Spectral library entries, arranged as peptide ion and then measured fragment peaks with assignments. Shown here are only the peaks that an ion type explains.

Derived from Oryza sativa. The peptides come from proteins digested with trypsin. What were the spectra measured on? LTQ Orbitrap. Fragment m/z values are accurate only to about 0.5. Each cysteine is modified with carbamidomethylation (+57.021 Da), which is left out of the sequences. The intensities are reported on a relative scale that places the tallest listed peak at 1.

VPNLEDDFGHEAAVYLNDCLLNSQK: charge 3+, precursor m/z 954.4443
<pre>
[662.8 0.12] b12++
[698.6 1.00] b13++
[733.7 0.13] y12++
[748.0 0.44] b14++
[755.3 0.26] a7
[783.3 0.22] b7
[829.5 0.88] b15++
[862.4 0.32] y7
[885.6 0.42] b16++
[934.4 0.11] b17-NH3++ or b17-H2O++
[942.8 0.56] b17++
[977.4 0.28] y8
[1000.8 0.31] b18++
[1071.9 0.20] b19-NH3++ or b19-H2O++
[1091.5 0.48] y9
[1092.7 0.15] y9 13C
[1137.1 0.14] b20++
[1186.5 0.17] y10-H2O
[1193.4 0.45] b21++
[1204.6 0.31] y10
[1250.9 0.70] b22++
[1357.9 0.32] b24++
[1395.5 0.30] b13
[1396.6 0.24] b13 13C
[1449.6 0.14] y12-NH3
[1494.6 0.16] b14
</pre>
Probability correct: 99%

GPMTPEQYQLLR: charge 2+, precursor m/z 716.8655
<pre>
[268.2 0.03] b3-H2O
[359.2 0.03] a4
[369.2 0.06] b4-H2O
[387.2 0.12] b4
[401.5 0.03] y3
[523.8 0.08] y8++
[529.4 0.04] y4
[574.5 0.17] y9++
[631.1 0.12] y10-H2O++
[688.5 0.03] y11++
[692.4 0.07] y5
[693.6 0.02] y5 13C
[707.9 0.06] prec-H2O++
[820.5 0.05] y6
[949.5 0.04] y7
[950.6 0.01] y7 13C
[1032.5 0.03] b9
[1046.6 1.00] y8
[1047.6 0.32] y8 13C
[1147.6 0.16] y9
[1148.8 0.06] y9 13C
[1258.6 0.04] b11
[1259.5 0.02] b11 13C
[1278.5 0.04] y10
</pre>
Probability correct: 99%

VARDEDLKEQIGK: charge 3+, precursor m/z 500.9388
<pre>
[204.2 0.03] y2
[351.8 0.07] y6++
[408.5 1.00] y7++
[442.3 0.08] b4
[443.4 0.02] b4 13C
[456.8 0.02] y8-H2O++
[521.4 0.04] y9-H2O++
[528.8 0.02] b9++
[530.4 0.07] y9++
[571.4 0.05] b5
[574.3 0.21] y5
[575.4 0.03] y5 13C
[649.6 0.03] b11++
[686.4 0.85] b6
[687.3 0.14] b6 13C
[702.5 0.04] y6
[799.4 0.12] b7
[800.5 0.04] b7 13C
</pre>
Probability correct: 99%

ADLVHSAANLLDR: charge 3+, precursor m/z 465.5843
<pre>
[290.3 0.29] y2
[403.4 1.00] y3
[430.3 0.31] y8++
[516.5 0.42] y4
[548.4 0.31] y10++
[605.2 0.98] y11++
[701.5 0.13] y6
[879.7 0.23] b9
</pre>
Probability correct: 99%

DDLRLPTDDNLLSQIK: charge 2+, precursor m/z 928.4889
<pre>
[588.1 0.02] y5
[613.4 0.02] b5
[811.4 0.05] b7
[813.7 1.00] y14++
[815.5 0.05] y7
[870.9 0.07] y15++
[1041.4 0.07] b9
[1042.5 0.03] b9 13C
[1243.7 0.04] y11
[1244.9 0.02] y11 13C
[1381.4 0.04] b12
[1709.8 0.02] b15
[1710.9 0.02] b15 13C
</pre>
Probability correct: 99%

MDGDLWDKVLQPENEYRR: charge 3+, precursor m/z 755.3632
<pre>
[419.3 0.03] b4
[482.5 0.10] y7++
[494.4 0.03] y3
[602.9 0.07] y9++
[616.3 0.28] y14+++
[652.6 0.12] y10++
[673.7 1.00] y16+++
[712.1 0.18] y17+++
[716.7 0.60] y11++
[719.4 0.02] y5-H2O
[773.9 0.14] y12++
[833.3 0.03] b7
[867.2 0.52] y13++
[923.4 0.11] y14++
[963.5 0.03] y7
[964.5 0.02] y7 13C
[1009.8 0.25] y16++
[1067.3 0.17] y17++
</pre>
Probability correct: 99%